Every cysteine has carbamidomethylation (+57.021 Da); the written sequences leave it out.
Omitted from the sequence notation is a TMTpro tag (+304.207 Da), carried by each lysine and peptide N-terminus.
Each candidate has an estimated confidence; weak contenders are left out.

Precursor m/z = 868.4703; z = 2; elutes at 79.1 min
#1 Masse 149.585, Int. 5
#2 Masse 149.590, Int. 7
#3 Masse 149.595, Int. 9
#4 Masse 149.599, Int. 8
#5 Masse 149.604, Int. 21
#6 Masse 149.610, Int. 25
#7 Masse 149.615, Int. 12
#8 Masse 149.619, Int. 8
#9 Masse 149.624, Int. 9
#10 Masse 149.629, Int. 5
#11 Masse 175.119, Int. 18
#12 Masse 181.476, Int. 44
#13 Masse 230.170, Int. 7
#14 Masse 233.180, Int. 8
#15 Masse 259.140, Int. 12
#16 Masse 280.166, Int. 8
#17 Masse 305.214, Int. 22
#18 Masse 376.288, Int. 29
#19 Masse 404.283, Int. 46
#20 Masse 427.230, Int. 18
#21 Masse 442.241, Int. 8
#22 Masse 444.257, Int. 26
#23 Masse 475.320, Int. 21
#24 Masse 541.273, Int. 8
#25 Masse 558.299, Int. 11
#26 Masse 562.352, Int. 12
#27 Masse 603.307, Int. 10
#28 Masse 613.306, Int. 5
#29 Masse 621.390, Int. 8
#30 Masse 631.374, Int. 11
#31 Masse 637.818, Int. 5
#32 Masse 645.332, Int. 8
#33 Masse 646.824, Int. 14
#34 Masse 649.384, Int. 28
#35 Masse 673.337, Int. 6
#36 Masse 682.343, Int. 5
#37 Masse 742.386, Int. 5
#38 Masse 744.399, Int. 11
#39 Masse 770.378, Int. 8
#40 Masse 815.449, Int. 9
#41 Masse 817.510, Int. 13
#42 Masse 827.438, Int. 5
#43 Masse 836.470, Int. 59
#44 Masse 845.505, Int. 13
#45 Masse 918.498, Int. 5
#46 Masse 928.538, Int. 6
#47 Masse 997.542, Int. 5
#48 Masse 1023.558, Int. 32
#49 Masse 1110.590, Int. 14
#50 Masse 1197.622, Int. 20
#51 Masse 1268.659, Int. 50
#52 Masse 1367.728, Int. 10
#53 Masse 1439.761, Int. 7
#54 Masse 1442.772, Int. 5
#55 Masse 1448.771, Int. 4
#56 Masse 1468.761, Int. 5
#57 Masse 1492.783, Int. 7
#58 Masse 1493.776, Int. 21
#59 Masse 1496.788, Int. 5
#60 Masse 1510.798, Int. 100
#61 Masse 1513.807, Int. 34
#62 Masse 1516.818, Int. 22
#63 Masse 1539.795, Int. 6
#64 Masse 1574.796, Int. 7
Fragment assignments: 175.119 -> y1, 444.257 -> y4, 558.299 -> y5, 645.332 -> y6, 744.399 -> y7, 404.283 -> b1, 475.320 -> b2, 562.352 -> b3, 649.384 -> b4, 845.505 -> b6, 259.140 -> y2-NH3, 427.230 -> y4-NH3, 541.273 -> y5-NH3, 827.438 -> y8-CH4SO, 1023.558 -> y10-CH4SO, 1110.590 -> y11-CH4SO, 1197.622 -> y12-CH4SO, 1268.659 -> y13-CH4SO, 631.374 -> b4-H2O, 928.538 -> b7-CH4SO, 1442.772 -> b12-H2O, 376.288 -> a1, 621.390 -> a4, 817.510 -> a6, 836.470 -> precursor-CH4SO 2+, 305.214 -> tag ion
Candidates:
  VASSPVM(+15.99)VSNPATR: 99%
Mass error: +0.1 ppm; Share of listed intensity explained: 51%; Bond coverage: 10 of 13; Precursor neutral mass: 1734.926 Da

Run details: The study's record names Homo sapiens and Mus musculus. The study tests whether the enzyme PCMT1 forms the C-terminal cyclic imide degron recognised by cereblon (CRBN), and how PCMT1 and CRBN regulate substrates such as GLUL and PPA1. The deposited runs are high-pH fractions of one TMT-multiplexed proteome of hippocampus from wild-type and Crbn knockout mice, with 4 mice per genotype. The digesting enzyme was trypsin. Spectra from Orbitrap Eclipse, fragmentation method HCD.